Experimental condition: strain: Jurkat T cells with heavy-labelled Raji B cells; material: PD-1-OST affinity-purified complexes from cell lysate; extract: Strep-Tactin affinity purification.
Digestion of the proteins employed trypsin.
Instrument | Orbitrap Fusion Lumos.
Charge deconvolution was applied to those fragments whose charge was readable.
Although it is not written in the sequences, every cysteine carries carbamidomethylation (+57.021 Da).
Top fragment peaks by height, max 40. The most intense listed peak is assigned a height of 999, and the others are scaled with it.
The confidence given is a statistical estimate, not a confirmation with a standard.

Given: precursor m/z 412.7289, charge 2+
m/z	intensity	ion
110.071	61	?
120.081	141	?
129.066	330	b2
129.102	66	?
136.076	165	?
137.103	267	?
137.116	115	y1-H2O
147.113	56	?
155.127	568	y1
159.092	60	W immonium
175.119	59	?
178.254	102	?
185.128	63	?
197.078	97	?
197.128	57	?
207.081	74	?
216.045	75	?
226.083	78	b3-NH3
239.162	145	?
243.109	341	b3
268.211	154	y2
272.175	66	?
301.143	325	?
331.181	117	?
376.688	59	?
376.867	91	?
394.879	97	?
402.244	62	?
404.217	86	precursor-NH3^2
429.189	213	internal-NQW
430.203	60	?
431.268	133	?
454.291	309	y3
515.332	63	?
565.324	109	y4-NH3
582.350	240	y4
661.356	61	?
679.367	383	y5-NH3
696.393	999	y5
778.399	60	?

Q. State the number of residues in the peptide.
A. 7 amino acid residues.

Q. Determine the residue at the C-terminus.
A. K (lysine).

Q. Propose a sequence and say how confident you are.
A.
- GANQWIK(+8): 99%

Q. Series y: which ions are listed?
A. y1, y2, y3, y4 and y5.